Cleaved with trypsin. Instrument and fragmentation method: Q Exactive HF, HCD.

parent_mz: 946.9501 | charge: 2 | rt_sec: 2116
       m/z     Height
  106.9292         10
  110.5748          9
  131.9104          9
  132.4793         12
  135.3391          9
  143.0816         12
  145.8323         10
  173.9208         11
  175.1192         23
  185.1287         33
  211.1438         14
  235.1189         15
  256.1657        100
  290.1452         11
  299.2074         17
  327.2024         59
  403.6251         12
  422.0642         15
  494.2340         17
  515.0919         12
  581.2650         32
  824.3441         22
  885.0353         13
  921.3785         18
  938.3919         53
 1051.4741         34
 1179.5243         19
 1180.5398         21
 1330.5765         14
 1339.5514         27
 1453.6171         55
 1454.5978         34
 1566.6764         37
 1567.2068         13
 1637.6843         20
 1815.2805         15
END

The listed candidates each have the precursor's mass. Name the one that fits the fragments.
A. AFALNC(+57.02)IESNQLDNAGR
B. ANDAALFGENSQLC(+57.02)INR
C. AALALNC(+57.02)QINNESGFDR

C
Matches among the b and y ions: 2 for A, 1 for B and 14 for C.

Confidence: almost certain, 99%
Explained peaks:
mz,ion
256.1657,b3
327.2024,b4
1453.6171,y12
938.3919,y8
1566.6764,y13
1051.4741,y9
185.1287,int AL
581.2650,y5
1339.5514,y11
175.1192,y1
824.3441,y7
1179.5243,y10
921.3785,y8-NH3
299.2074,a4
494.2340,y4
143.0816,b2
290.1452,y2